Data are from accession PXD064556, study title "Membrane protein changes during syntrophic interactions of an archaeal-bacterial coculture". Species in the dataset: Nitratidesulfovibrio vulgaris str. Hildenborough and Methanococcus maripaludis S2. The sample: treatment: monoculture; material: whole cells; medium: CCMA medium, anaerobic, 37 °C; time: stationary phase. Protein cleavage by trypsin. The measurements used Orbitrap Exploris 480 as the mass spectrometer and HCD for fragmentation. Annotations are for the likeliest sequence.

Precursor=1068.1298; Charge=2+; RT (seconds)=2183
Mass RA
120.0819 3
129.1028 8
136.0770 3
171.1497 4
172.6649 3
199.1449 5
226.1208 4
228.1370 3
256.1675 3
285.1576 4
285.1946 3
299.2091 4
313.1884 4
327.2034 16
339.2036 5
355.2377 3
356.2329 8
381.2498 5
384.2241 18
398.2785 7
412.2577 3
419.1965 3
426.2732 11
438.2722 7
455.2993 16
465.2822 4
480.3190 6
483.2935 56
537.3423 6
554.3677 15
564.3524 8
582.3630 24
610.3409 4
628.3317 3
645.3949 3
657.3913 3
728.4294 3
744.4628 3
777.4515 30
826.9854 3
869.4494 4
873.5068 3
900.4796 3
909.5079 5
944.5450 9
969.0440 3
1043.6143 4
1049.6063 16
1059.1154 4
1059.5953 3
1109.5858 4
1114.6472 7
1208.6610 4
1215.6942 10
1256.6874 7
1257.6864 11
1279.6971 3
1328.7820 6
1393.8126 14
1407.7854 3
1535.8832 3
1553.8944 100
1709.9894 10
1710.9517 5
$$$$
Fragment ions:
645.3949	y6
744.4628	y7
873.5068	y8
944.5450	y9
1043.6143	y10
1114.6472	y11
1215.6942	y12
1328.7820	y13
1553.8944	y15
777.4515	y15++
826.9854	y16++
1709.9894	y17
199.1449	b2
327.2034	b4
426.2732	b5
483.2935	b6
582.3630	b7
129.1028	y1-H2O
1535.8832	y15-H2O
465.2822	b6-H2O
564.3524	b7-H2O
171.1497	a2
299.2091	a4
398.2785	a5
455.2993	a6
554.3677	a7
1059.1154	precursor-H2O++
226.1208	internal PQ
228.1370	internal VAG
256.1675	internal VGV
285.1576	internal AGVG
313.1884	internal GVGV
339.2036	internal PQL
438.2722	internal VPQL
Best candidate: VVAGVGVPQLTAVAEVAEVAKK (firm, 99%)
Elemental formula: C96H167N25O29; Calculated monoisotopic mass: 2134.2362 Da; Error: +4.2 ppm; Explained intensity: 71%; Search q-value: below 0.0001; Protein's organism: Methanococcus maripaludis; Neutral mass: 2134.245 Da; Residues the ladder does not order: A3-G4, P8-Q9, A17-K22